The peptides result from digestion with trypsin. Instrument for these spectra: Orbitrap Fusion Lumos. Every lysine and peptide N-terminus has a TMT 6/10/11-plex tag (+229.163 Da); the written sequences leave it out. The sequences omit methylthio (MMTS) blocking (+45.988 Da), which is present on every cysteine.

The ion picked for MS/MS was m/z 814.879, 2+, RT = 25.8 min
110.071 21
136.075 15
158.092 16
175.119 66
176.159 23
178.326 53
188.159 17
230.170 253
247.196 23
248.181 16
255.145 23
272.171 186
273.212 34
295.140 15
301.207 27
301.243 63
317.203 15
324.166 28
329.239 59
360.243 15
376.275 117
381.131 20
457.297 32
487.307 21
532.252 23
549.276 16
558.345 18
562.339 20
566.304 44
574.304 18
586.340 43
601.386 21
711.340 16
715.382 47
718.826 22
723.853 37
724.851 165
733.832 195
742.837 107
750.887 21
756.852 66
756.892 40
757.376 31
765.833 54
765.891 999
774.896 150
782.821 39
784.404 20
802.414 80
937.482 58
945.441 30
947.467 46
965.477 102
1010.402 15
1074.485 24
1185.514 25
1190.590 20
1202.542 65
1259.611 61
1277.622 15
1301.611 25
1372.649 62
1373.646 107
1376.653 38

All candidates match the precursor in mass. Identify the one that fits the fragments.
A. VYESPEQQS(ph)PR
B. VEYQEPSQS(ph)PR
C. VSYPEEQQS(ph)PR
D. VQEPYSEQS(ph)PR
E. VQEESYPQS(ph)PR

Answer: E, VQEESYPQS(ph)PR. Matches among the b and y ions: 4 for A, 4 for B, 4 for C, 6 for D and 9 for E.

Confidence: 0.99
Identified fragments: 136.075 (imm Y), 158.092 (y1-NH3), 175.119 (y1), 230.170 (cleaved tag), 255.145 (y2-NH3), 272.171 (y2), 301.243 (a1), 329.239 (b1), 457.297 (b2), 558.345 (a3), 566.304 (y5-H3PO4), 586.340 (b3), 715.382 (b4), 765.891 (precursor-H3PO4²⁺), 784.404 (b5-H2O), 802.414 (b5), 937.482 (a6), 945.441 (y8-H3PO4), 947.467 (b6-H2O), 965.477 (b6), 1074.485 (y9-H3PO4), 1190.590 (b8), 1202.542 (y10-H3PO4), 1259.611 (b9-H3PO4)